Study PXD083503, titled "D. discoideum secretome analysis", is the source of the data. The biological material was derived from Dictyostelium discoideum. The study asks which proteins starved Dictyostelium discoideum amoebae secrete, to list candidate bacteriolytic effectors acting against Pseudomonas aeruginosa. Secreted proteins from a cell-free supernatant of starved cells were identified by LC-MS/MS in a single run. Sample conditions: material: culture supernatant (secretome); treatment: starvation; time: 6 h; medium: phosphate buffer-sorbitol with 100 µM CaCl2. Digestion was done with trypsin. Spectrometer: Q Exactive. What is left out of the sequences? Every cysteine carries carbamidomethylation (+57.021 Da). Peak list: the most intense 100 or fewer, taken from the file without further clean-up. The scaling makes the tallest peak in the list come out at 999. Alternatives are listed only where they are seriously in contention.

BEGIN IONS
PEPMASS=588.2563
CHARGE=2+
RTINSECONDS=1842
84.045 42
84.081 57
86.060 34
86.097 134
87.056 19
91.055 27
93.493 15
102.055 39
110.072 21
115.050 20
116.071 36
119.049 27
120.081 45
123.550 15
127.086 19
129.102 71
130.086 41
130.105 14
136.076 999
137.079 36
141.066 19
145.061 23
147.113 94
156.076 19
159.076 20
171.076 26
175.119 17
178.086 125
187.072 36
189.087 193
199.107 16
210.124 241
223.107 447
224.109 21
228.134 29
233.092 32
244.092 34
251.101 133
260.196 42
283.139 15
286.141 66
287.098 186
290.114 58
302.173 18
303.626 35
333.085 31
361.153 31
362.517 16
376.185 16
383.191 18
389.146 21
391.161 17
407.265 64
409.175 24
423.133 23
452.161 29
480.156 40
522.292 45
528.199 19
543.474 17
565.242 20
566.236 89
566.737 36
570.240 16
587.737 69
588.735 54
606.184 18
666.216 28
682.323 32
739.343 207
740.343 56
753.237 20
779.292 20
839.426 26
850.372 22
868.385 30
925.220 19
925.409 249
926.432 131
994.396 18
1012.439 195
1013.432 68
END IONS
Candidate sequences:
1. YSGEGCDFIK (99%)
Modifications: only the fixed ones
Chemical formula: C51H74N12O18S
Mass error: +1.3 ppm
Intensity explained: 62%
Cleavages seen: 9 of 9
From protein: EGF-like domain-containing protein (DDB_G0276309, Q551V5)
Taxon: Dictyostelium discoideum
Residues the ladder does not order: none
Fragment matches:
147.11  y1+
260.20  y2+
407.27  y3+
522.29  y4+
682.32  y5+
739.34  y6+
868.39  y7+
925.41  y8+
1012.44  y9+
251.10  b2+
129.10  y1-H2O+
130.09  y1-NH3+
850.37  y7-H2O+
233.09  b2-H2O+
290.11  b3-H2O+
223.11  a2+
145.06  internal-SG
159.08  internal-GE-CO
187.07  internal-GE
244.09  internal-GEG
333.09  internal-GCD
376.19  internal-DFI
423.13  internal-CDF
480.16  internal-GCDF
84.05  immonium E-H2O
84.08  immonium K-NH3
86.10  immonium L/I
102.06  immonium E
120.08  immonium F
136.08  immonium Y
130.11  y1-H2O+ isotope
137.08  immonium Y isotope
224.11  a2+ isotope
740.34  y6+ isotope